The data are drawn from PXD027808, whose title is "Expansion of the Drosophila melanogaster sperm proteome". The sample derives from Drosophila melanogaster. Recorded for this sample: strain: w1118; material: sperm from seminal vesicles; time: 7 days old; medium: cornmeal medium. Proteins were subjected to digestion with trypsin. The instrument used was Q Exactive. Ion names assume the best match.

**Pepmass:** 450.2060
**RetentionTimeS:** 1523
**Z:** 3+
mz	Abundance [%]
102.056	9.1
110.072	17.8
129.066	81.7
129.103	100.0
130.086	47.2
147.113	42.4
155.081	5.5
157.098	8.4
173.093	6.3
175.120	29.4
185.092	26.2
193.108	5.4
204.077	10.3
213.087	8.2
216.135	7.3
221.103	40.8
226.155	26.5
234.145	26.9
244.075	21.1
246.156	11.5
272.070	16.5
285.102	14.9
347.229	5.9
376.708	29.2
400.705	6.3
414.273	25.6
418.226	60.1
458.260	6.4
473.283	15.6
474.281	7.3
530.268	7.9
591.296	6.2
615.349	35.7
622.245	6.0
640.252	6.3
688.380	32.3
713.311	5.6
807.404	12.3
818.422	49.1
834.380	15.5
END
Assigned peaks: 147.113 = y1 +K; 234.145 = y2 +S; 347.229 = y3 +I; 591.296 = y5 +DE; 834.380 = y7 +QD; 530.268 = y9^2 +PK; 129.103 = y1-H2O; 130.086 = y1-NH3; 216.135 = y2-H2O; 458.260 = y4-H2O; 272.070 = b2-H2O; 102.056 = a1; 713.311 = int PKQDDE
Candidates:
- EC[Carbamidomethyl]PKQDDEISK [high, 99%]
Modified residues: carbamidomethylation on C2; Elemental formula: C54H89N15O23S; Calculated monoisotopic mass: 1347.5976 Da; Matched intensity: 33%; Cleavages seen: 6 of 10; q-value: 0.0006; Precursor neutral mass: 1347.596 Da; Residues whose order the peaks leave open: E1-C2, P3-K4, Q5-D6, D7-E8